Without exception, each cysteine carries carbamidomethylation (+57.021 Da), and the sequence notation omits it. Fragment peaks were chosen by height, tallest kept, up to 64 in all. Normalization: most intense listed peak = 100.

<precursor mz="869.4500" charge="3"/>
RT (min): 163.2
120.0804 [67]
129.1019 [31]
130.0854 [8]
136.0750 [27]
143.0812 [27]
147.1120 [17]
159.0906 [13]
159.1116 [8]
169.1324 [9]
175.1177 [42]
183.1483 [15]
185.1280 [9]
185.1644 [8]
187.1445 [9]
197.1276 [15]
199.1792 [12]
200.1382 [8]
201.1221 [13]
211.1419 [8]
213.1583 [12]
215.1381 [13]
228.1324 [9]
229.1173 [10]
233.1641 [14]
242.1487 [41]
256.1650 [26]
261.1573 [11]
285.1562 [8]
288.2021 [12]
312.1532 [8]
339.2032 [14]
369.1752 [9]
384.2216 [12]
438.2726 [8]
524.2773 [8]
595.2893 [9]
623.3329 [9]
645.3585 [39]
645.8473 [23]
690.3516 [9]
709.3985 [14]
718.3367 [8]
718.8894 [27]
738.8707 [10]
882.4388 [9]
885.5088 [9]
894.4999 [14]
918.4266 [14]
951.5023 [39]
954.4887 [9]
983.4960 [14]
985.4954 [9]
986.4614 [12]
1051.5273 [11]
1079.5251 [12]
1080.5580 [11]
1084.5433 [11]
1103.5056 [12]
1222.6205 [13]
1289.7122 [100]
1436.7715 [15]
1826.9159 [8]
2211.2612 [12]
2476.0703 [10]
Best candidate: [Carbamyl]-VLQASVLDDWFPLQGGQGQVHLR
Posterior probability: 0.99
Modifications: carbamylation on the N-terminus; Molecular formula: C117H180N34O34; Precursor mass error: -4.6 ppm; Source protein: Extended synaptotagmin-1 (ESYT1, Q9BSJ8); Position in protein: 423-445; Protein's organism: Homo sapiens; Neutral mass: 2605.328 Da; Stretches of unproven order: A4-V6, L7-W10, P12-Q14, G16-Q17, G18-H21
Explained peaks:
imm(F): 120.0804
b1: 143.0812
imm(W): 159.0906
y1: 175.1177
int PL-CO: 183.1483
int VL-CO: 185.1644
int QV-CO: 200.1382
int LD-CO: 201.1221
int PL: 211.1419
int VL: 213.1583
int QV: 228.1324
int LD: 229.1173
int LQ: 242.1487
b2: 256.1650
int GQV: 285.1562
y2: 288.2021
int PLQ: 339.2032
b3: 384.2216
b5-H2O: 524.2773
y12 2+: 645.3585
y6: 709.3985
y13 2+: 718.8894
y8: 894.4999
y16-NH3 2+: 918.4266
y9: 951.5023
y17 2+: 983.4960
y12: 1289.7122
y13: 1436.7715

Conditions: The origin of the sample is Homo sapiens. Sample details: run type: fraction series; strain: HEK293; material: cells; dose: 1 mg peptide; fraction: 02. For digestion, trypsin was used. The technique used to fragment the peptides was HCD.